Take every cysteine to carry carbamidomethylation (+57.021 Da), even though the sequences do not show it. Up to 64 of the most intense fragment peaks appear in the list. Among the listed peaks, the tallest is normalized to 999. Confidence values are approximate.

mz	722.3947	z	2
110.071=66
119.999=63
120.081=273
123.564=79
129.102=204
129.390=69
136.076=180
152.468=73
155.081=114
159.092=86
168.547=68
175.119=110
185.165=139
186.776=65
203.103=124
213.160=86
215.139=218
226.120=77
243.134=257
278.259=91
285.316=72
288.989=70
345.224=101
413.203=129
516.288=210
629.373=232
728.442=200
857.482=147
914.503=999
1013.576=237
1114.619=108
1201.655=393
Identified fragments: 175.119 y1; 185.165 int. VL-CO; 213.160 int. VL; 215.139 a2; 243.134 b2; 345.224 y3; 413.203 b4-H2O; 516.288 y5; 629.373 y6; 728.442 y7; 857.482 y8; 914.503 y9; 1013.576 y10; 1114.619 y11; 1201.655 y12
First choice: IESTVGEVLGNIGR [confident, 99%]
Formula: C61H106N18O22; Monoisotopic mass: 1442.7729 Da; Precursor mass error: +1.3 ppm; Intensity explained: 67%; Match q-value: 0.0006; Order not fixed by the main ion series: I1-E2, G10-N11, I12-G13

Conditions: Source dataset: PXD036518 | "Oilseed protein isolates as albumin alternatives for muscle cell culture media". The sample: organism: Brassica napus; material: rapeseed protein isolate; extract: alkaline extraction, acid precipitation, soluble at pH 7.2, ultrafiltration 3 kDa. enzyme=trypsin. The peptide ions were fragmented by HCD; the mass spectrometer was Orbitrap Exploris 480.